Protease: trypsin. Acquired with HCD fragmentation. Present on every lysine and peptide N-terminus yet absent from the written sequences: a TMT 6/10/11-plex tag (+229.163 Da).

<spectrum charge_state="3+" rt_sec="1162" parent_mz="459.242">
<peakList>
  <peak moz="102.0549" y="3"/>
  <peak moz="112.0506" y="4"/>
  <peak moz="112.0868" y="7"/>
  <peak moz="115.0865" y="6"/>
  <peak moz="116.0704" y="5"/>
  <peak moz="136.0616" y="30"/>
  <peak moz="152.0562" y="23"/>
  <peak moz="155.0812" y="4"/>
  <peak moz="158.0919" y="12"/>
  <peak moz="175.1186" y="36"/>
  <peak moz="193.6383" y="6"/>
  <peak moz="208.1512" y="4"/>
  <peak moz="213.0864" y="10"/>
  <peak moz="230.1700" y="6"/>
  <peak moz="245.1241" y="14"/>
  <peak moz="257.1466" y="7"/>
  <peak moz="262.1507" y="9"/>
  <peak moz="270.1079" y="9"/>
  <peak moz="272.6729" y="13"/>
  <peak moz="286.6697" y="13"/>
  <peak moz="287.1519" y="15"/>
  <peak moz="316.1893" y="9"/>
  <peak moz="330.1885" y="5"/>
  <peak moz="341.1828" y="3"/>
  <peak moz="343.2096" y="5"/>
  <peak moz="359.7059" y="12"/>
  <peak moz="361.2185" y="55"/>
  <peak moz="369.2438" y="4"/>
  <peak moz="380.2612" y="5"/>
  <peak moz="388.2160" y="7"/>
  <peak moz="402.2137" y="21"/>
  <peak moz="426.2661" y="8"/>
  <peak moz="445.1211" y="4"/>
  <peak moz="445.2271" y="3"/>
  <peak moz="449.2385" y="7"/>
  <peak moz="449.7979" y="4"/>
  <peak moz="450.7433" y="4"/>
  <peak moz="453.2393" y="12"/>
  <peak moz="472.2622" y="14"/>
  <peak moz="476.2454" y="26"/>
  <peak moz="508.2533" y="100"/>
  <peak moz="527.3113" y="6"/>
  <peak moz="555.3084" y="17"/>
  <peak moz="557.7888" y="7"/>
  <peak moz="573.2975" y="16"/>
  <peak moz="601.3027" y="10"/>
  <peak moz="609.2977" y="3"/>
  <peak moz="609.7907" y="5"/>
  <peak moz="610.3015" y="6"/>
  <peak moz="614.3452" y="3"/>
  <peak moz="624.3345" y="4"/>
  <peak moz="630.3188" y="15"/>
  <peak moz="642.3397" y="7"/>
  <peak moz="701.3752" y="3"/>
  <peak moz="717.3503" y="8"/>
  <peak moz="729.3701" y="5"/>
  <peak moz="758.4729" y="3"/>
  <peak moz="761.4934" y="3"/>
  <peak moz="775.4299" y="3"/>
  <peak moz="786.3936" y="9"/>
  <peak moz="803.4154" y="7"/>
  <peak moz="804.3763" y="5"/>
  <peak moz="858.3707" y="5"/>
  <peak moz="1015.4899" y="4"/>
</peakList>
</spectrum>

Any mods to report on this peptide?
Nope.

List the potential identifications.
  RGESSGPDVSR [90%]

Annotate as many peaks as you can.
y1 at 175.12 | y2 at 262.15 | y3 at 361.22 | y4 at 476.25 | y5 at 573.30 | y5++ at 287.15 | y6 at 630.32 | y7 at 717.35 | y8 at 804.38 | b1++ at 193.64 | b3++ at 286.67 | b4++ at 330.19 | b6 at 803.42 | b6++ at 402.21 | b7++ at 450.74 | b8 at 1015.49 | b8++ at 508.25 | b9++ at 557.79 | b10++ at 601.30 | y1-NH3 at 158.09 | y2-NH3 at 245.12 | y3-H2O at 343.21 | b2-NH3 at 426.27 | b3-NH3 at 555.31 | b4-NH3 at 642.34 | b5-NH3 at 729.37 | b6-NH3 at 786.39 | precursor-H2O+++ at 453.24 | GP internal at 155.08 | PD internal at 213.09 | GPD internal at 270.11 | Imm-E at 102.05 | Imm-R-NH3 at 112.09 | tag ion at 230.17